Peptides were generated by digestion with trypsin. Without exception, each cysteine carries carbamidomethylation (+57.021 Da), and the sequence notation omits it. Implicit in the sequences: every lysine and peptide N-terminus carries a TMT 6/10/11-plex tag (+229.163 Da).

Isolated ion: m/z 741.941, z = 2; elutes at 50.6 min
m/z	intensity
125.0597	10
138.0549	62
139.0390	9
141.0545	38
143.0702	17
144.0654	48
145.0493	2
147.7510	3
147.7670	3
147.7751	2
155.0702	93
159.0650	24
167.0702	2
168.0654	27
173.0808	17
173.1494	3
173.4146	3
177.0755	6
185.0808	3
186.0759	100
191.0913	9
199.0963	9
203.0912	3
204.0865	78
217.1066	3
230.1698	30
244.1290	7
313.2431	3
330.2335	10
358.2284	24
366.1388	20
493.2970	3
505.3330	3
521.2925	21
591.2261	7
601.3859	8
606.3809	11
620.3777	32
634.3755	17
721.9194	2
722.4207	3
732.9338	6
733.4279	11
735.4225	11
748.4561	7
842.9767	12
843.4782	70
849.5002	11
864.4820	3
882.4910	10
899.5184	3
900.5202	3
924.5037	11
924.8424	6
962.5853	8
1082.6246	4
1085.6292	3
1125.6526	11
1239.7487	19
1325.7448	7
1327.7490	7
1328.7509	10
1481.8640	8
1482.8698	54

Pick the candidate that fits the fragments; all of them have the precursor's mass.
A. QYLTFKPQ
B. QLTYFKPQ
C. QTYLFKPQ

A, which is QYLTFKPQ.

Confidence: 99%
Annotated peaks: intact tag at 230.1698, y2 at 244.1290, a1 at 330.2335, b1 at 358.2284, a2 at 493.2970, b2 at 521.2925, y3 at 601.3859, a3 at 606.3809, b6++ at 620.3777, b3 at 634.3755, prec-H2O++ at 732.9338, prec-NH3++ at 733.4279, b4 at 735.4225, y4 at 748.4561, y5 at 849.5002, b5-H2O at 864.4820, b5 at 882.4910, y6 at 962.5853, y7 at 1125.6526, b6 at 1239.7487, prec at 1482.8698